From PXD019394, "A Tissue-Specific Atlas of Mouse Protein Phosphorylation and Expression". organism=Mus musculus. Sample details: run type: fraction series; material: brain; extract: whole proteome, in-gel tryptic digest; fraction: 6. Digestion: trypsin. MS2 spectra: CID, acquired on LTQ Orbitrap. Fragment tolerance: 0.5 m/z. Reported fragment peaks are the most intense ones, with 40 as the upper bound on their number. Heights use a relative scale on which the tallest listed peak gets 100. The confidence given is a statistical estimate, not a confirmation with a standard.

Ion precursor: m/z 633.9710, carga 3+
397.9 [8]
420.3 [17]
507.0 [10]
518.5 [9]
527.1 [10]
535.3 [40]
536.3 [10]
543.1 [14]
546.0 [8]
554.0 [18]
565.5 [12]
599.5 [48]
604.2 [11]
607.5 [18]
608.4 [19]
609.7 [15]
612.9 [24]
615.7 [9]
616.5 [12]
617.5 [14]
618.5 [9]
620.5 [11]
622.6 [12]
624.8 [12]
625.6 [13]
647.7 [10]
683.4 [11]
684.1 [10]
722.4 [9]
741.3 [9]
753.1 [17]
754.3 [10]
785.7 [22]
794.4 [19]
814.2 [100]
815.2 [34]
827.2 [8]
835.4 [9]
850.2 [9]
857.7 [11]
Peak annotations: 814.2 = y15²⁺, 535.3 = y5, 794.4 = y7, 607.5 = b5, 554.0 = b10²⁺, 420.3 = y4, 683.4 = b12²⁺, 857.7 = y16²⁺, 536.3 = y5 isotope, 647.7 = y12²⁺, 507.0 = y9²⁺, 518.5 = b9²⁺
Ranking:
  WSPVHPALFAC[Carbamidomethyl]VDGMGR - 99%
Modified residues: carbamidomethylation on C11; Chemical formula: C85H126N24O22S2; Theoretical neutral mass: 1898.8920 Da; Bond coverage: 8 of 16; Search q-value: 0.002; Source protein: Cytoplasmic dynein 1 intermediate chain 1 (Dync1i1, O88485); Protein positions: 523-539; Cleavage: one end was not made by the enzyme; Order not shown by the fragments: P3-H5, P6-L8, C11-V12, G14-R17